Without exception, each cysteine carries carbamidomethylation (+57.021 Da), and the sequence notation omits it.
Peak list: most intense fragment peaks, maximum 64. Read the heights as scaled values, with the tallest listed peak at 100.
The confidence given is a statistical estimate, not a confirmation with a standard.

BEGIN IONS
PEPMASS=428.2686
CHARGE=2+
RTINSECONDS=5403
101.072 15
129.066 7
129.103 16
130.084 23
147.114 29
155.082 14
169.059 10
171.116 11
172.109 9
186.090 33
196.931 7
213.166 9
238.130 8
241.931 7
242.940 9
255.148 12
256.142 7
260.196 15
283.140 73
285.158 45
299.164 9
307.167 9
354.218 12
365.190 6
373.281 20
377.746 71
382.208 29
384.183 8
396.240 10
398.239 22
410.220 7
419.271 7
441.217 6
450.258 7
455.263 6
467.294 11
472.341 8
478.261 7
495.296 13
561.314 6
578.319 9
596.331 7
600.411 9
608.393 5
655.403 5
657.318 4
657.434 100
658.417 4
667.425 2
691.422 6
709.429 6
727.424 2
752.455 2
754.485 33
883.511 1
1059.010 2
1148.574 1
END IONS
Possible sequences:
1. TPGQVLIK: confident, 99%
Mods: none
Elemental formula: C39H70N10O11
Precursor error: +0.1 ppm
Intensity explained: 71%
Backbone bonds with an ion: 7 of 7
Observed mass: 854.523 Da
Fragment matches: 101.072 imm. Q, 129.103 y1-18, 130.084 y1-17, 147.114 y1, 155.082 int. PG, 171.116 a2, 260.196 y2, 283.140 int. PGQ, 285.158 int. GQV, 373.281 y3, 377.746 y7^2+, 382.208 int. PGQV, 384.183 b4, 398.239 int. GQVL, 419.271 p-18^2+, 472.341 y4, 495.296 int. PGQVL, 578.319 b6-18, 596.331 b6, 600.411 y5, 657.434 y6, 691.422 b7-18, 709.429 b7, 754.485 y7

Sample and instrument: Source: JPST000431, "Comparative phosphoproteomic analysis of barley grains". The peptides result from digestion with trypsin. What were the spectra measured on? TripleTOF 5600.